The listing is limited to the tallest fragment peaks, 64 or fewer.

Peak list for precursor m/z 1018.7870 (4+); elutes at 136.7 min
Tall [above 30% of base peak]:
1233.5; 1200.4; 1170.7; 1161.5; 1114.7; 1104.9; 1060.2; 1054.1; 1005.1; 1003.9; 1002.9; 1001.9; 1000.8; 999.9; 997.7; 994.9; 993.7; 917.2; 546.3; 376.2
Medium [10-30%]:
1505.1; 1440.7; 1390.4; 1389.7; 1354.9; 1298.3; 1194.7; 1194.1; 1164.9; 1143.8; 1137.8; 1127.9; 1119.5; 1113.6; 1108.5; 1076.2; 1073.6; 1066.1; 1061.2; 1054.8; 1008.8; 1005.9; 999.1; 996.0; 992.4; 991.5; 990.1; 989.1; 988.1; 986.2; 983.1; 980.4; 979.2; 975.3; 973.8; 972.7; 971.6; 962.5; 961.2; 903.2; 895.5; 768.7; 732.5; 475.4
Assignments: y_1 = 376.2, y_2 = 475.4, y_3 = 546.3, y_5 = 732.5, y_6 = 895.5, b_16++ = 1054.1, b_26+++ = 1060.2, b_17++ = 1104.9, b_18++ = 1161.5, b_23++ = 1389.7
Possible sequences:
1. (tmt)-YFDLGLPNRDQTDDQVTIDSALATQK(ac)YSVAVK(tmt) (confidence 0.90)
PTMs: a TMT 6/10/11-plex tag on the N-terminus, acetylation on K26 and a TMT 6/10/11-plex tag on K32
Elemental formula: C175[13C]8H289N43[15N]2O59
Theoretical neutral mass: 4071.1206 Da
Mass error: -0.4 ppm
Matched intensity: 24%
Bonds covered: 9 of 31
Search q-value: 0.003
Organism: Homo sapiens
Observed mass: 4071.119 Da
Residues whose order the peaks leave open: Y1-V16, D19-A23, T24-K26, S28-V29

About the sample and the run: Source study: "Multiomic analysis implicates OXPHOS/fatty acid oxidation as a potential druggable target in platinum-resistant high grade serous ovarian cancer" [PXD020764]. This one is from Homo sapiens. Recorded for this sample: material: cells; health: high grade serous ovarian cancer; extract: acetyl-lysine peptide enrichment (acetylome); multiplexed conditions: cell line pairs (platinum-sensitive and resistant), carboplatin 8 h, 24 h or vehicle, plus bridge channel. Peptides were produced with trypsin as the protease. Fragmentation: CID; instrument: Orbitrap Fusion. Fragment m/z values are accurate only to about 0.5.